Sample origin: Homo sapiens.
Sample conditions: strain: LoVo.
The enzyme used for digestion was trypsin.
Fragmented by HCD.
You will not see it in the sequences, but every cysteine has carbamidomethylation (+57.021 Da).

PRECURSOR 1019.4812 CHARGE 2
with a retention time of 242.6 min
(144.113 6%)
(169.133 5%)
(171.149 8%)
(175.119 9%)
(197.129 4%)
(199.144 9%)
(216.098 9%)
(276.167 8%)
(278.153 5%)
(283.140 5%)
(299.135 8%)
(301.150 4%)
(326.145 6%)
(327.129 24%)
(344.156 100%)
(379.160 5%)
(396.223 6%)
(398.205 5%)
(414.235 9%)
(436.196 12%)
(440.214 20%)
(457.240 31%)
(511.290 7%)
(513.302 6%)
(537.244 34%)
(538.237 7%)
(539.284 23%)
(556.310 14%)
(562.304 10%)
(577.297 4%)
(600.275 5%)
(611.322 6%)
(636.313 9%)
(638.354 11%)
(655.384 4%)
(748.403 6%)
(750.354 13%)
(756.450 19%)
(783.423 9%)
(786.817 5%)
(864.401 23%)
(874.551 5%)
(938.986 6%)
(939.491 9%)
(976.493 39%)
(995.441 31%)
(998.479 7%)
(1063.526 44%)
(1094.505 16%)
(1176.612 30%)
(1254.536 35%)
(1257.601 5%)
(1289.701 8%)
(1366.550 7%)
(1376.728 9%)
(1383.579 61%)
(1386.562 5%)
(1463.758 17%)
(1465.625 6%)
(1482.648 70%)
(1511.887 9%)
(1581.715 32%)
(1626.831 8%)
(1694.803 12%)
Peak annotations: internal-VV-CO = 171.149, y1 = 175.119, internal-VV = 199.144, y2 = 276.167, b3-H2O = 326.145, b3-NH3 = 327.129, b3 = 344.156, y3 = 436.196, b4-NH3 = 440.214, b4 = 457.240, y4 = 537.244, b5-NH3 = 539.284, b5 = 556.310, y5 = 636.313, b6-NH3 = 638.354, y6 = 750.354, y7 = 864.401, y8 = 995.441, y9 = 1094.505, y10 = 1254.536, y11-NH3 = 1366.550, y11 = 1383.579, y12-NH3 = 1465.625, y12 = 1482.648, y13 = 1581.715, y14 = 1694.803
Interpretation: (carb)-DGKLVVECVMNNVTCTR
Certainty: 0.99
PTMs: carbamylation on the N-terminus | Elemental formula: C81H140N26O29S3 | Bond coverage: 14 of 16 | From protein: Fatty acid-binding protein 5 (FABP5, Q01469) | Protein positions: 113-129 | Precursor neutral mass: 2036.948 Da